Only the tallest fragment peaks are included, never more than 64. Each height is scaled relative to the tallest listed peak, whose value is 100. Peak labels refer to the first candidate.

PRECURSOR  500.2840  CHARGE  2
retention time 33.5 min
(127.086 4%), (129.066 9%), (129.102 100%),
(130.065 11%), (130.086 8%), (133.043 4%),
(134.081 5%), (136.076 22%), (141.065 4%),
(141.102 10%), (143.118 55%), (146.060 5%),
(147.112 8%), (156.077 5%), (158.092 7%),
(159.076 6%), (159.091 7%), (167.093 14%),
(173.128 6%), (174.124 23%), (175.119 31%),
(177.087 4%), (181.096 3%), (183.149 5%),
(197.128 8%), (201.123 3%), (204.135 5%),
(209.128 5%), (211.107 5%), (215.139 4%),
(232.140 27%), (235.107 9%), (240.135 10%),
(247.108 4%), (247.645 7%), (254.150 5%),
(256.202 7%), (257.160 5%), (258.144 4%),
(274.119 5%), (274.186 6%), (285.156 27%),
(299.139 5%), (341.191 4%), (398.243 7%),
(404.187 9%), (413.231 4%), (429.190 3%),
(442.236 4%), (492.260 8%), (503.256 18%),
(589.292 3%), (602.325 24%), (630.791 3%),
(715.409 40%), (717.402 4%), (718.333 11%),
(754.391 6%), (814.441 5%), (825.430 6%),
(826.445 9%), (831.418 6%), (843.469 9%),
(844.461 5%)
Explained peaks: 129.102 (a1); 715.409 (y7); 175.119 (y1); 285.156 (b2); 232.140 (y2); 602.325 (y6); 503.256 (y5); 843.469 (y8); 826.445 (y8-NH3); 404.187 (y4); 158.092 (y1-NH3); 398.243 (b3); 257.160 (a2); 413.231 (y8-H2O^2)
Peptide call: (+57.02)-VQLVVGDGR
Chance of being right: 0.90
Also possible: none
PTMs: carbamidomethylation on the N-terminus | Elemental formula: C42H74N14O14 | Calculated mass: 998.5509 Da | Explained intensity: 46% | Bonds covered: 7 of 8 | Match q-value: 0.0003 | Protein's organism: Homo sapiens | Residues whose order the peaks leave open: G6-D7

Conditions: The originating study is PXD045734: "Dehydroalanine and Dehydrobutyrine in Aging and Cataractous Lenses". The sample was taken from Homo sapiens. The study quantifies dehydroalanine and dehydrobutyrine modifications on human lens proteins as a function of donor age and age-related nuclear cataract. Lenses from donors of different age groups, with or without cataract, were dissected into regions and fractionated by solubility before label-free proteomics. Recorded for this sample: material: lens fiber cells; extract: urea-insoluble fraction; lens region: outer nucleus. Peptides were produced with trypsin as the protease. Spectra were recorded on Q Exactive using HCD fragmentation.